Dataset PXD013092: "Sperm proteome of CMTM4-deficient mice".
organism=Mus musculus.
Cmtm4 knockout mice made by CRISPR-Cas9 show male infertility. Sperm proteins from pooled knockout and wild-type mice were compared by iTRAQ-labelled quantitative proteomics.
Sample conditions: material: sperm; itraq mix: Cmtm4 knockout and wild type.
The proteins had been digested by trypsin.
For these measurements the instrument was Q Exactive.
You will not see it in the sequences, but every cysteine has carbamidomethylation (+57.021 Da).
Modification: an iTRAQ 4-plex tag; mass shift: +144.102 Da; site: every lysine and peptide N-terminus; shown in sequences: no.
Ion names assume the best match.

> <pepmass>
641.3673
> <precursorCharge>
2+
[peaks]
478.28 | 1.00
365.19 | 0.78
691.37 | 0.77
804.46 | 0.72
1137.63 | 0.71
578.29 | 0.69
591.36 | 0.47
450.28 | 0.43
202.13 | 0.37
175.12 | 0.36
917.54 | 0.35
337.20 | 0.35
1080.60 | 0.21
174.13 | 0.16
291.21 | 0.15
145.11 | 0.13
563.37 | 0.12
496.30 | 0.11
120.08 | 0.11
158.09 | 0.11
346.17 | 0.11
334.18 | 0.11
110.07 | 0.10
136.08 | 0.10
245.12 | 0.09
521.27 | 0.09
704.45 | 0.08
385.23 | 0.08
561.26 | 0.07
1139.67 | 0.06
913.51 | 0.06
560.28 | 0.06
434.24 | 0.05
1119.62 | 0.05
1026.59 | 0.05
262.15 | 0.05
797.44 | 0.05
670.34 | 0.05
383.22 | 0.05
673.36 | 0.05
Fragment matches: 175.12 y1 +R, 262.15 y2 +S, 434.24 y4 +AT, 521.27 y5 +S, 578.29 y6 +G, 691.37 y7 +I, 804.46 y8 +L, 917.54 y9 +L, 1080.60 y10 +Y, 202.13 b1 +G, 365.19 b2 +Y, 478.28 b3 +L, 591.36 b4 +L, 704.45 b5 +I, 158.09 y1-NH3, 245.12 y2-NH3, 346.17 y3-NH3, 560.28 y6-H2O, 561.26 y6-NH3, 673.36 y7-H2O, 174.13 a1, 337.20 a2, 450.28 a3, 563.37 a4, 136.08 imm. Y, 145.11 intact tag
Match: GYLLIGSATSR - confident
Molecular formula: C54[13C]3H96N15[15N]O17; Calculated mass: 1280.7210 Da; Matched intensity: 82%; Backbone bonds with an ion: 9 of 10; Protein: Zona pellucida sperm-binding protein 3 receptor (Zp3r, Q60736); Residues: 126-136; Protein's organism: Mus musculus; Precursor neutral mass: 1280.720 Da